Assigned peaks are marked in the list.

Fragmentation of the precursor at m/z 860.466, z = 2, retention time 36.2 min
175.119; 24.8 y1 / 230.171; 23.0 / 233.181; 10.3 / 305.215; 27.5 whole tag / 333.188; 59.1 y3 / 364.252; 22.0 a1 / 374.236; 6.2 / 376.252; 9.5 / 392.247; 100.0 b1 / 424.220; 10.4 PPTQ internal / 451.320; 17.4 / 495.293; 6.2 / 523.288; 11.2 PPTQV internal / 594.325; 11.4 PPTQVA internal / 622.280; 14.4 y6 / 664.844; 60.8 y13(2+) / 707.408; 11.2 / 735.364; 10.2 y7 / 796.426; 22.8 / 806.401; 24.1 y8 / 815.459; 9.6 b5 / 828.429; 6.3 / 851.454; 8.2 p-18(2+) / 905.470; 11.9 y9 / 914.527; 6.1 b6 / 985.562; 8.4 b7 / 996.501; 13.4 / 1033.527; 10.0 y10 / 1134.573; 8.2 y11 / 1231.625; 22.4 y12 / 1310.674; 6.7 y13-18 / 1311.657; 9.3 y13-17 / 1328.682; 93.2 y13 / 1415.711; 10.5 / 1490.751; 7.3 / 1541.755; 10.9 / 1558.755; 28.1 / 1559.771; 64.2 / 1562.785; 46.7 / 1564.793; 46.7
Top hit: [TMTpro]-SPPTQVAISSDSAR
Confidence: 0.99
PTMs: a TMTpro tag on the N-terminus | Calculated monoisotopic mass: 1718.9124 Da | Protein's organism: Homo sapiens

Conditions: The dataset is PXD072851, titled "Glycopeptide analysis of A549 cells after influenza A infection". Sample conditions: organism: Homo sapiens; influenza A virus; strain: A549; material: cells; fraction: F13. The proteins underwent trypsin digestion. Fragmentation | HCD.